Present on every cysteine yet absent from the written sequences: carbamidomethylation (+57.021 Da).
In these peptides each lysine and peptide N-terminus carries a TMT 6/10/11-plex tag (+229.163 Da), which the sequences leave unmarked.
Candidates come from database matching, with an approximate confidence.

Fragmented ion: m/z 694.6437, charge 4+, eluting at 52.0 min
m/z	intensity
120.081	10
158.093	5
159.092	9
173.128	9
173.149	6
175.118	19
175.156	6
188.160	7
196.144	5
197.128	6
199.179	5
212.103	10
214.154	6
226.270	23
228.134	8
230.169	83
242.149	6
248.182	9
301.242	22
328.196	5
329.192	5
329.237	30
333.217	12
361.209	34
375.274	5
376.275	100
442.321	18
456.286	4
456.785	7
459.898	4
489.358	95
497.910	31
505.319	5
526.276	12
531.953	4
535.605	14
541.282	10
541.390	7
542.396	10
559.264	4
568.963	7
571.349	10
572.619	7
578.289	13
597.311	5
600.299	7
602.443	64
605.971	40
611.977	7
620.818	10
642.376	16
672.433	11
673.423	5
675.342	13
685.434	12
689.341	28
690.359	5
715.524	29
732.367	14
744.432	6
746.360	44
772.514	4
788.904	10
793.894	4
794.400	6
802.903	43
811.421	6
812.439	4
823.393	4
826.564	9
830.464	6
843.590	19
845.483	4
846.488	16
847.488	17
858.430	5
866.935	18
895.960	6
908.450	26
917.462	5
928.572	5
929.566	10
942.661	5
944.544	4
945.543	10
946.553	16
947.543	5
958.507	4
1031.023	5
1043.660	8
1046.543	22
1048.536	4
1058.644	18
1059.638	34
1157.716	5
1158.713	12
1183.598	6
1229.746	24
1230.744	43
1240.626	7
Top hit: MPLATSTDHGHNLQTVQLLIK
Posterior probability: 0.99
Modified residues: only the fixed ones
Molecular formula: C117[13C]8H209N31[15N]2O35S
Calculated monoisotopic mass: 2774.5519 Da
Precursor mass error: -2.2 ppm
Cleavages seen: 17 of 20
Species: Homo sapiens
Precursor neutral mass: 2774.546 Da
Order not fixed by the main ion series: P2-L3, T5-S6, T7-D8
Peak identities:
y1 +K: 376.28
y2 +I: 489.36
y3 +L: 602.44
y4 +L: 715.52
y5 +Q: 843.59
y6 +V: 942.66
b1 +M: 361.21
b3 +PL: 571.35
b4 +A: 642.38
b6 +TS: 830.46
b8 +TD: 1046.54
b9 +H: 1183.60
b10 +G: 1240.63
b10^2: 620.82
b11^2 +H: 689.34
b11^3: 459.90
b12^2 +N: 746.36
b12^3: 497.91
b13^2 +L: 802.90
b13^3: 535.61
b14^2 +Q: 866.94
b14^3: 578.29
b15^2 +T: 917.46
b15^3: 611.98
b17^2 +VQ: 1031.02
y5-17: 826.56
b6-18: 812.44
b13-18^2: 793.89
b13-17^2: 794.40
b14-17^2: 858.43
b15-18^2: 908.45
a1: 333.22
int. LQ-28: 214.15
int. NL: 228.13
int. LQ: 242.15
whole tag: 230.17

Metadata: The material is from Homo sapiens. Conditions of this sample: strain: SaOS-2; material: osteosarcoma cells; tmt mix: MST4 overexpression and empty vector control, three replicates each. Proteolytic enzyme: trypsin. Instrument and fragmentation method: Orbitrap Fusion, HCD.